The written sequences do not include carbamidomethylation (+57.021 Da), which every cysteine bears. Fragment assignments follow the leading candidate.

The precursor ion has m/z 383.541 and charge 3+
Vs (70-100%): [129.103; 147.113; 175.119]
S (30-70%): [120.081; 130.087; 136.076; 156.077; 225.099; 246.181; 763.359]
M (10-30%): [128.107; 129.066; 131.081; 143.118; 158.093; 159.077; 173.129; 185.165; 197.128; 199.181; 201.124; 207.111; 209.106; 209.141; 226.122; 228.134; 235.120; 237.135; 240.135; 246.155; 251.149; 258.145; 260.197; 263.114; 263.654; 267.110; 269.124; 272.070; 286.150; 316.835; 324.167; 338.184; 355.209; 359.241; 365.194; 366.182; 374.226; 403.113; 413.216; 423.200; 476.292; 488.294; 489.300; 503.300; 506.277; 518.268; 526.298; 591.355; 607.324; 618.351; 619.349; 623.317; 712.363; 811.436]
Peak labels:
mz,ion
129.103,y1-H2O+
130.087,y1-NH3+
147.113,y1+
173.129,a2+
201.124,b2+
207.111,y3++
258.145,y2-H2O+
263.654,y4++
316.835,y8+++
324.167,internal SHV
338.184,b3+
413.216,y3+
423.200,internal HVAD
518.268,y9++
526.298,y4+
623.317,b6+
712.363,y6+
811.436,y7+
Peptide: LSHVADLHEK (99%)
Calculated mass: 1147.5986 Da; Bonds covered: 7 of 9; From protein: PX domain-containing protein (A0A8R2C8T5); Location: 313-322; Protein's organism: Bombyx mori; Precursor neutral mass: 1147.601 Da; Residues the ladder does not order: A5-D6, H8-E9

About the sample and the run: This sample is of Bombyx mori origin. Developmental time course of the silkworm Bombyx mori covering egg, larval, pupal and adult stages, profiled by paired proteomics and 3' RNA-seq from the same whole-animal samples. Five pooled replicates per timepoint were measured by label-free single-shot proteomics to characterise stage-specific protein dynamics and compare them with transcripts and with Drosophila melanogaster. Conditions of this sample: material: whole animal; time: pupa, day 3 post-pupation; stage: pupa. Cleaved with trypsin. Data were collected with HCD fragmentation on Orbitrap Exploris 480.